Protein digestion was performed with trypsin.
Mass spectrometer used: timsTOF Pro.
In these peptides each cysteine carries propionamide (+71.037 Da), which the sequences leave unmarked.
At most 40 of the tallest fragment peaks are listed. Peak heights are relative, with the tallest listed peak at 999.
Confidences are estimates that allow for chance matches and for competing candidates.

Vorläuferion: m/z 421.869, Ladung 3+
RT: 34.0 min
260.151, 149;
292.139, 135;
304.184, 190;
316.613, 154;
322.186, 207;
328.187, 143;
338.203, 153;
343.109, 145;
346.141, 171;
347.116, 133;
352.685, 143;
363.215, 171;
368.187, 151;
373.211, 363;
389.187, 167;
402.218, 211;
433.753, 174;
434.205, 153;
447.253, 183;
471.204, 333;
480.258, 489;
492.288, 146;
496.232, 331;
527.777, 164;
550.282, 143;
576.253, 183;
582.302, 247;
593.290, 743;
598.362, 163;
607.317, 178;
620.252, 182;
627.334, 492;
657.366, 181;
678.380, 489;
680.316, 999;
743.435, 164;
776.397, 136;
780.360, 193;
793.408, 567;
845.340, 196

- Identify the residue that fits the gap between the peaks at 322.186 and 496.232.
  Taking the difference yields 174.046, in agreement with cysteine (C) with propionamide, residue mass 174.046.

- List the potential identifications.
  M(+15.99)SVHLSPCFR (95%)

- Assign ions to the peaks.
  y2 (322.186), y3 (496.232), y4 (593.290), y5 (680.316), y6 (793.408), b4 (471.204), y4-NH3 (576.253), y9-NH3++ (550.282), b6-CH4SO (607.317)

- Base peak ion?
  m/z 680.316 = y5; the last 5 residues (SPCFR), charge 1+.

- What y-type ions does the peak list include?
  y2, y3, y4, y5 and y6.

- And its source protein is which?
  Small ribosomal subunit protein uS17 (RPS11, P62280), residues 109 to 118.

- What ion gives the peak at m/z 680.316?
  That peak, m/z 680.316, is y5: the last 5 residues (SPCFR), charge 1+.